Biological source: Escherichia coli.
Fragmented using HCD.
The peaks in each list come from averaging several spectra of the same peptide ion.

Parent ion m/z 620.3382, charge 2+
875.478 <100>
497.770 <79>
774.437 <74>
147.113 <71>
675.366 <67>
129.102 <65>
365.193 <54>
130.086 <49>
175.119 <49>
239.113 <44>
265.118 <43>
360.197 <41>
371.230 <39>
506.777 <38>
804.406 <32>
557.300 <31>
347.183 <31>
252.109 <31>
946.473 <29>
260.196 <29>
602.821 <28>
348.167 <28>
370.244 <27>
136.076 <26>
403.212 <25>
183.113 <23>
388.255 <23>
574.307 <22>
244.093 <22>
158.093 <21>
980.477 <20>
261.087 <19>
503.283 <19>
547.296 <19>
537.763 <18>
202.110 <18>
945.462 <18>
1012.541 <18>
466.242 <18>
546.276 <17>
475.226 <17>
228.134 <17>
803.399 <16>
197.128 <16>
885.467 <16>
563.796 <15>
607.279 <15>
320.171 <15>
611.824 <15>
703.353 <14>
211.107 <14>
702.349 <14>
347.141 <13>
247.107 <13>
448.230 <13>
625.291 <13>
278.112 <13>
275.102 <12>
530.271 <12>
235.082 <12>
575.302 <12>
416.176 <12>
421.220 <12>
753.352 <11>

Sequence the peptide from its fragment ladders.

Precursor (2+) at m/z 620.3382: neutral mass 1238.662 Da.

y series, C-terminal residue first, counted from water plus a proton (19.018):
y1 147.113: +128.095 = K
y2 260.196: +113.083 = L/I
y3 388.255: +128.059 = Q
y4 503.283: +115.028 = D
y6 675.366: +172.083 = a gap that may be A + T (this step gives no order)
y7 774.437: +99.071 = V
y8 875.478: +101.041 = T
y9 1012.541: +137.063 = H
Remainder from the last y ion to MH+: 227.13 = a gap that may be A + R, or L/I + N, or Q + V (this step gives no order)

The b-ion series, read from the N-terminus, with a start of 1.007 (one proton):
b2 228.134: +227.127 = a gap that may be A + R, or L/I + N, or Q + V (this step gives no order)
b3 365.193: +137.059 = H
b4 466.242: +101.049 = T
b 980.477: +514.235 = a stretch of undetermined residues
What is left from the last b ion to MH+ less water: 241.18 = a gap that may be K + L/I (this step gives no order)

So far the sequence reads [gap 227.127]HTV[gap 172.083]DQLK, with masses in place of the unread parts. Any L could be I.

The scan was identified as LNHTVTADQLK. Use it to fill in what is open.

227.127 = LN (calculated 227.127)
172.083 = TA (calculated 172.085)
Its calculated mass is 1238.662 Da, and the precursor gives 1238.662.

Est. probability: 0.99
Assigned peaks: 129.10 -> y1-H2O, 130.09 -> y1-NH3, 147.11 -> y1, 211.11 -> b2-NH3, 228.13 -> b2, 239.11 -> int(HT), 244.09 -> int(DQ), 252.11 -> int(NH), 260.20 -> y2, 347.18 -> b3-H2O, 348.17 -> b3-NH3, 360.20 -> b7-H2O^2, 365.19 -> b3, 370.24 -> y3-H2O, 371.23 -> y3-NH3, 388.26 -> y3, 416.18 -> int(TADQ), 448.23 -> b4-H2O, 466.24 -> b4, 497.77 -> y9-H2O^2, 503.28 -> y4, 506.78 -> y9^2, 563.80 -> y10^2, 611.82 -> p-NH3^2, 675.37 -> y6, 774.44 -> y7, 875.48 -> y8, 980.48 -> b9, 1012.54 -> y9